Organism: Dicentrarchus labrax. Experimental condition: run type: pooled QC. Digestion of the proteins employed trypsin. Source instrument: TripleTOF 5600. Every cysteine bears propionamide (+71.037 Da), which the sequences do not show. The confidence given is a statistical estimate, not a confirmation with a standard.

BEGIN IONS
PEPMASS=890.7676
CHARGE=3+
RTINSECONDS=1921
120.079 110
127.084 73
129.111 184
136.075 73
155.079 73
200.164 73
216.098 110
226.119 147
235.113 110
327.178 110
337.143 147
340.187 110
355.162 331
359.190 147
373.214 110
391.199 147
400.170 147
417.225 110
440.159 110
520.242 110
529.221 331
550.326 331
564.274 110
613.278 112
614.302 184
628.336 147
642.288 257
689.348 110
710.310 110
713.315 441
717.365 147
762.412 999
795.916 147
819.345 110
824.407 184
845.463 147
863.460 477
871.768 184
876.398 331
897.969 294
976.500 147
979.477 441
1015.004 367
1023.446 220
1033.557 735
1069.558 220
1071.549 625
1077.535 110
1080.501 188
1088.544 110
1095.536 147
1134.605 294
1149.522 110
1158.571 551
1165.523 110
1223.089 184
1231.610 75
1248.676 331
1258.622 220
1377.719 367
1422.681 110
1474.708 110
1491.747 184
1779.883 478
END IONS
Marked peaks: 550.326 is y4; 762.412 is y6; 863.460 is y7; 1033.557 is y9; 1134.605 is y10; 1248.676 is y11; 1377.719 is y12; 689.348 is y12^2; 1491.747 is y13; 795.916 is y14^2; 824.407 is y15^2; 897.969 is y16^2; 979.477 is y17^2; 1015.004 is y18^2; 1071.549 is y19^2; 1158.571 is y20^2; 1223.089 is y21^2; 1258.622 is y22^2; 155.079 is b2; 226.119 is b3; 355.162 is b4; 642.288 is b6; 713.315 is b7; 876.398 is b8; 1023.446 is b9; 1080.501 is b10; 845.463 is y7-18; 1231.610 is y11-17; 1474.708 is y13-17; 216.098 is internal NT; 120.079 is Imm-F; 136.075 is Imm-Y
Proposed peptide: GPAECLAYFGVNENTGLTPDQFKK
Est. probability: 99%
Formula: C119H180N30O38S
Calculated monoisotopic mass: 2669.2796 Da
Share of listed intensity explained: 67%